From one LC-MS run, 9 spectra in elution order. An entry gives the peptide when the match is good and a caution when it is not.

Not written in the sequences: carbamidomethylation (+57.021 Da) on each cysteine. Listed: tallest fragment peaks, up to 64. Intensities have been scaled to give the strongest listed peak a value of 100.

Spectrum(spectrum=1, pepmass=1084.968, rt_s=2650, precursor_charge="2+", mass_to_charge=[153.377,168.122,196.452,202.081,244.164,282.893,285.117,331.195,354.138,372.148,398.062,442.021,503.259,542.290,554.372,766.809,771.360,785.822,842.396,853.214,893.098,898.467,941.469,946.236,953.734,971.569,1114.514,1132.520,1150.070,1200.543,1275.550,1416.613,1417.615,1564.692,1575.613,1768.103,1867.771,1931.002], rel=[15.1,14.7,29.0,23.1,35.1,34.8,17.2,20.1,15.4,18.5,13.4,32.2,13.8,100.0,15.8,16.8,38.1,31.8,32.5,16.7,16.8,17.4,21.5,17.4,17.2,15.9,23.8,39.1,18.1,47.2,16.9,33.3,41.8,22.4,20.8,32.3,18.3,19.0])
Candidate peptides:
1. NSTSESFSESGDVAGGDPNSPK [strong]
Share of listed intensity explained: 44% | Cleavages seen: 9 of 21
Peaks accounted for: y2 +PK 244.164, y3 +S 331.195, y5 +PN 542.290, y8 +GGD 771.360, y9 +A 842.396, y10 +V 941.469, y13 +SGD 1200.543, y15 +SE 1416.613, b2 +NS 202.081, b3-H2O 285.117, b4-H2O 372.148, y15 isotope 1417.615

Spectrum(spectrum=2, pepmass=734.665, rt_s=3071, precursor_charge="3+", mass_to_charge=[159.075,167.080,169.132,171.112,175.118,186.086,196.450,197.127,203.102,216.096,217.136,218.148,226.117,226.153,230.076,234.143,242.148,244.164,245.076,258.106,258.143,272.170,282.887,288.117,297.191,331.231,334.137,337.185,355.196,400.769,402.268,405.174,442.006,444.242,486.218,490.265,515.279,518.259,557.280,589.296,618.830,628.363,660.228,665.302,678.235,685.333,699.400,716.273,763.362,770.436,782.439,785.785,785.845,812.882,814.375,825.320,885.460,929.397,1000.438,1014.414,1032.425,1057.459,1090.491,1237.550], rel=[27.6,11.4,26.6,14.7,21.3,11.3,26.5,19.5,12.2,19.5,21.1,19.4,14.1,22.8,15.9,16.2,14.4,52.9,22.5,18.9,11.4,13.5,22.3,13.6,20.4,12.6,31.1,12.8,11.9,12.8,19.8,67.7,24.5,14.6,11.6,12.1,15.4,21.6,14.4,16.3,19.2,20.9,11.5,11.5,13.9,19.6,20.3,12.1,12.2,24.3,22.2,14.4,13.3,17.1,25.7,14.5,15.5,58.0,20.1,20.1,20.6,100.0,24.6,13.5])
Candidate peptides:
1. SAECTEPVGTLGADEQNNGPR [very strong]
Share of listed intensity explained: 31% | Cleavages seen: 12 of 20
Peaks accounted for: y1 +R 175.118, y2 +P 272.170, y5 +NNG 557.280, y6 +Q 685.333, y7 +E 814.375, y8 +D 929.397, y9 +A 1000.438, y10 +G 1057.459, b2 +SA 159.075, b3 +E 288.117, b6 +CTE 678.235, b10 1032.425, b6-H2O 660.228, b10-H2O 1014.414, internal LGA 242.148, internal VGT 258.143, internal PVGT 355.196

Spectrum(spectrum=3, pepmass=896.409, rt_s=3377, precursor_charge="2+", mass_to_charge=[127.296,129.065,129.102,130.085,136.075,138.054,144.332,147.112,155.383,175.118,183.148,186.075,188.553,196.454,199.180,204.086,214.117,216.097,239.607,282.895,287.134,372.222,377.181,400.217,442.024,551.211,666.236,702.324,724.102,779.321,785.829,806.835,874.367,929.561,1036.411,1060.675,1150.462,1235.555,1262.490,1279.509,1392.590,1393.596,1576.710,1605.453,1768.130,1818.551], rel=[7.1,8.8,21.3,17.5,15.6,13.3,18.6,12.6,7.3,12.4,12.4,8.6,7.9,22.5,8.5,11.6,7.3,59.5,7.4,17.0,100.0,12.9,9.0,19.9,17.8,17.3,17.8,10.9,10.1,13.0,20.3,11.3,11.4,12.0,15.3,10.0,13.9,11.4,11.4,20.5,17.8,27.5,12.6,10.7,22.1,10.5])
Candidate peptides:
1. SQAIIENGAEIDCEDK [very strong]
Share of listed intensity explained: 53% | Cleavages seen: 10 of 15
Peaks accounted for: y1 +K 147.112, y4 +CED 551.211, y5 +D 666.236, y6 +I 779.321, y9 +GAE 1036.411, y10 +N 1150.462, y11 +E 1279.509, y12 +I 1392.590, y14 +AI 1576.710, b2 +SQ 216.097, b3 +A 287.134, b4 +I 400.217, y1-H2O 129.102, y1-NH3 130.085, a4 372.222, internal GA 129.065, y12 isotope 1393.596

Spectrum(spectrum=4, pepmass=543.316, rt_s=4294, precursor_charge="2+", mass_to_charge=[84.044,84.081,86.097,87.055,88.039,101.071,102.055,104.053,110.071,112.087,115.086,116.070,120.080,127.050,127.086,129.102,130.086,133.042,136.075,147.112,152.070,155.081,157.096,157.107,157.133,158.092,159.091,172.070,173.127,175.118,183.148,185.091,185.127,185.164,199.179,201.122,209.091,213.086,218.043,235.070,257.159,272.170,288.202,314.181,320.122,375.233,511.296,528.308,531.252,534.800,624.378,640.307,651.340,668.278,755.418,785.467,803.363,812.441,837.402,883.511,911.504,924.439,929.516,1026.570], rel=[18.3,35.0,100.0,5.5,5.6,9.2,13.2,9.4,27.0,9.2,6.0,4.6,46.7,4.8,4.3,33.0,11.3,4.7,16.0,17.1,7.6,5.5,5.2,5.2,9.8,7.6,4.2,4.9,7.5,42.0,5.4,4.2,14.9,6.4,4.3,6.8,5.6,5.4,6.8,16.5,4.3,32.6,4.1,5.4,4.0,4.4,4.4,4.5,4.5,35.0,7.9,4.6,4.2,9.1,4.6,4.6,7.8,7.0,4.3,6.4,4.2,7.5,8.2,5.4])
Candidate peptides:
1. RGSPLLMGVR [very strong]
Share of listed intensity explained: 36% | Cleavages seen: 7 of 9
Peaks accounted for: y1 +R 175.118, y7 785.467, y9 +GS 929.516, b5 511.296, b6 +L 624.378, b7 +M 755.418, b8 +G 812.441, b9 +V 911.504, y1-H2O 157.107, y1-NH3 158.092, y2-NH3 257.159, y3-NH3 314.181, a9 883.511, prec-NH3 2+ 534.800, immonium L/I 86.097, immonium M 104.053, immonium R-NH3 112.087

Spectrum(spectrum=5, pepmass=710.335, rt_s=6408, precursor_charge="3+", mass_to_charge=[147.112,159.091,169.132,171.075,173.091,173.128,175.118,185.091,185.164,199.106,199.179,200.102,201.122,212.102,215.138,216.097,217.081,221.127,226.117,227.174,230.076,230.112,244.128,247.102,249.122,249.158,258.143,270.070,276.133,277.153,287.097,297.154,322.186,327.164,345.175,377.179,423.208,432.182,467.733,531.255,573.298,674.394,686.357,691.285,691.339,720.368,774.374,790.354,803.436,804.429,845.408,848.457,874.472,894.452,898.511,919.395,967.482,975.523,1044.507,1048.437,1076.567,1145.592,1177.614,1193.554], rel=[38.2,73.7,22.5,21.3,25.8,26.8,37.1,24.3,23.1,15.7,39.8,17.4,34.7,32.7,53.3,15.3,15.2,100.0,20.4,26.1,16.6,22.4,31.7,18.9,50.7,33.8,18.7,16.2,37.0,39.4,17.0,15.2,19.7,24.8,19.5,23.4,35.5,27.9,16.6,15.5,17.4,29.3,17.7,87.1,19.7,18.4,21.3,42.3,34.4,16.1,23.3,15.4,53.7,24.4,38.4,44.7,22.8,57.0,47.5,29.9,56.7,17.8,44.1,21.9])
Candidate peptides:
1. TFQTAAATAATSAAQGTFQGNN [weak]
Peaks accounted for: y2 +NN 247.102, y4 +QG 432.182, b2 +TF 249.122, b3 +Q 377.179, b7 691.339, y2-NH3 230.076, y3-NH3 287.097, b5-H2O 531.255, b8-H2O 774.374, b9-H2O 845.408, a2 221.127

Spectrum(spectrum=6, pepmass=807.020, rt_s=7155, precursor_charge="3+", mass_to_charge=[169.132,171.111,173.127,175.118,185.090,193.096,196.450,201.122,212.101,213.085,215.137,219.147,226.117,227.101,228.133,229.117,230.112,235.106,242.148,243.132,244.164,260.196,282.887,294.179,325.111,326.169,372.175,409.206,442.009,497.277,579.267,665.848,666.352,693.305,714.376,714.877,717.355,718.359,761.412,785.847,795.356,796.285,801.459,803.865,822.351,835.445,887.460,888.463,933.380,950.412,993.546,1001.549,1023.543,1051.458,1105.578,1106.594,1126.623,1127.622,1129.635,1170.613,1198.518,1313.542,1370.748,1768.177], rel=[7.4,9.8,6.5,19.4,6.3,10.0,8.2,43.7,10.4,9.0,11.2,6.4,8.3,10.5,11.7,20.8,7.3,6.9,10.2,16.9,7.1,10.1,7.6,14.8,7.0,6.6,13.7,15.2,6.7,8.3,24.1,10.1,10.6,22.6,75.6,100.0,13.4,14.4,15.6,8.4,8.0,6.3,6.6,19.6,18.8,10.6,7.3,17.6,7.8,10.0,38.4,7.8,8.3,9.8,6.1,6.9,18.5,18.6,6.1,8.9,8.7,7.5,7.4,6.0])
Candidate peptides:
1. GYYSNNNPPVDFTQENPFCR [strong]
Share of listed intensity explained: 19% | Cleavages seen: 9 of 19
Peaks accounted for: y1 +R 175.118, y4 +PFC 579.267, y5 +N 693.305, y6 +E 822.351, y7 +Q 950.412, y8 +T 1051.458, y9 +F 1198.518, y10 +D 1313.542, y13 2+ +PPV 803.865, y7-NH3 933.380, y13-NH3 2+ 795.356, b7-NH3 796.285, a2 193.096

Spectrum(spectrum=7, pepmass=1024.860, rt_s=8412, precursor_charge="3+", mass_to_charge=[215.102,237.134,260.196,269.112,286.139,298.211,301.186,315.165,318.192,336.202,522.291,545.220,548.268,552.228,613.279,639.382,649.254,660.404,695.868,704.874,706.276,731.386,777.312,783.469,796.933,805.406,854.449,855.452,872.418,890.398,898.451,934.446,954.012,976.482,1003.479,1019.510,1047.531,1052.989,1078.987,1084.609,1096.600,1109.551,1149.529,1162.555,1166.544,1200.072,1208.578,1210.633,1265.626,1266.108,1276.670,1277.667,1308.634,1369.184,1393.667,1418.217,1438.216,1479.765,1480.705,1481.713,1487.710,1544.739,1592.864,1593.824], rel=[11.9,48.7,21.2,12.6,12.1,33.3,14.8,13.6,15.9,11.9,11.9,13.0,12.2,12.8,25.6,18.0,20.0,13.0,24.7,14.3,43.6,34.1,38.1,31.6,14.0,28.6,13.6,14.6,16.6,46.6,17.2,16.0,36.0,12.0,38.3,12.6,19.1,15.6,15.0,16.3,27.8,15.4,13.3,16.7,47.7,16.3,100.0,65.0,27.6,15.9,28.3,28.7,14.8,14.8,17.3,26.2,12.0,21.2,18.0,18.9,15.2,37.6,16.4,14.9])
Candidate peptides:
1. VVVLESRPTDNPTALSNLYILAGHENSY [very strong]
Share of listed intensity explained: 43% | Cleavages seen: 15 of 27
Peaks accounted for: y2 +SY 269.112, y5 +HEN 649.254, y6 +G 706.276, y7 +A 777.312, y8 +L 890.398, y9 +I 1003.479, y10 +Y 1166.544, y12 +NL 1393.667, y13 +S 1480.705, b3 +VVV 298.211, b7 783.469, b10 +PTD 1096.600, b11 +N 1210.633, b13 2+ +PT 704.874, b14 +A 1479.765, b15 +L 1592.864, b15 2+ 796.933, b18 2+ +SNL 954.012, b13-H2O 2+ 695.868, b14-H2O 2+ 731.386, internal LSN 315.165, y13 isotope 1481.713
Looks chimeric with: GDVDASLPTIEGDMKGPEVDIEGPEFDIK, charge 3, m/z 1025.16; its peaks: y2 260.196, y4 522.291, b6 545.220, y7 805.406, y8 934.446, y9 1047.531, y10 1162.555, y14 1544.739

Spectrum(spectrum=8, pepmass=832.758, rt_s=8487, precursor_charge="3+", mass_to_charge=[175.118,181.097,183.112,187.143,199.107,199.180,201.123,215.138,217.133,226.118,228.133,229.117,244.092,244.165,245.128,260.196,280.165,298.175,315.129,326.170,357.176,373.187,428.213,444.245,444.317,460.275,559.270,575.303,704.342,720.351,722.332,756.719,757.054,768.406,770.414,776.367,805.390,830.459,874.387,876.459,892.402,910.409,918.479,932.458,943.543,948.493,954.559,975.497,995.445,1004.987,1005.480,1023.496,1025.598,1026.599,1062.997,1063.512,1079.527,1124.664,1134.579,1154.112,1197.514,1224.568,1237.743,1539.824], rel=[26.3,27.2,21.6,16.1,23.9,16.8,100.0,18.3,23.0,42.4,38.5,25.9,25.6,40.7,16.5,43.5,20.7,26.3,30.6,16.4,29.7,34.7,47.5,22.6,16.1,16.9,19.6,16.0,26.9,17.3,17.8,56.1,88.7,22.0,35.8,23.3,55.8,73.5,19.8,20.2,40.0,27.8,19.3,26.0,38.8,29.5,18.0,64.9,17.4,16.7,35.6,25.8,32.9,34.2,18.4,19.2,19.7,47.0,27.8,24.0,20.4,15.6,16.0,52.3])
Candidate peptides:
1. DLPFQHQDEISDKLGEAEALLK [strong]
Share of listed intensity explained: 32% | Cleavages seen: 8 of 21
Peaks accounted for: y2 +LK 260.196, y3 2+ +L 187.143, y4 +A 444.317, y8 830.459, y9 +L 943.543, y17 2+ 948.493, y20 2+ +PFQ 1134.579, y20 3+ 756.719, b2 +DL 229.117, b3 +P 326.170, a2 201.123, a3 298.175, internal PFQ 373.187, internal ISDK 444.245, y20 3+ isotope 757.054

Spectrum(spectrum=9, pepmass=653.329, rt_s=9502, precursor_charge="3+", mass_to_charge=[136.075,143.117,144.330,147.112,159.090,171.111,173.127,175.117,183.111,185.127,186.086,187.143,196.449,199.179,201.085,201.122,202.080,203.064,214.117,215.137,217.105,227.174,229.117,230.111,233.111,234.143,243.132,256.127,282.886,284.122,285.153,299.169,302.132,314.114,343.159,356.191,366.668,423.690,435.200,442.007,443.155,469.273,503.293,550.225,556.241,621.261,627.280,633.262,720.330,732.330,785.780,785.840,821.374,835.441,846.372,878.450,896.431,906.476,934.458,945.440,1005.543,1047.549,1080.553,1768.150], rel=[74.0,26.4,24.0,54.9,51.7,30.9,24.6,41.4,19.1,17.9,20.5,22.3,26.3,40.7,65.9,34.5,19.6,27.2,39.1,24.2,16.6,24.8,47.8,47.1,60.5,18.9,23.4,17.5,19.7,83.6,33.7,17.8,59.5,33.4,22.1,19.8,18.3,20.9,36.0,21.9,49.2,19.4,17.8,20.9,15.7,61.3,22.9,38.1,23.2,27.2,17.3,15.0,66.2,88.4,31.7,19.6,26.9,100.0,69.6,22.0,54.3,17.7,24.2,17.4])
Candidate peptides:
1. (-17.03)-QMAEIAVNAILTVADMER [very strong]
Share of listed intensity explained: 27% | Cleavages seen: 12 of 17
Peaks accounted for: y1 +R 175.117, y3 +ME 435.200, y4 +D 550.225, y5 +A 621.261, y6 +V 720.330, y7 +T 821.374, y8 +L 934.458, y9 +I 1047.549, b3 +(-17.03)-QMA 314.114, b4 +E 443.155, b5 +I 556.241, b6 +A 627.280, y5-H2O 2+ 302.132, internal AVN 285.153, internal NAI 299.169, internal AVNA 356.191

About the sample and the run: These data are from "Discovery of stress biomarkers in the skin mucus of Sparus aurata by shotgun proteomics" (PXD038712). Taxon: Sparus aurata. Sample details: material: skin mucus; treatment: hypoxia. The proteins were cleaved with trypsin. What were the spectra measured on? Q Exactive.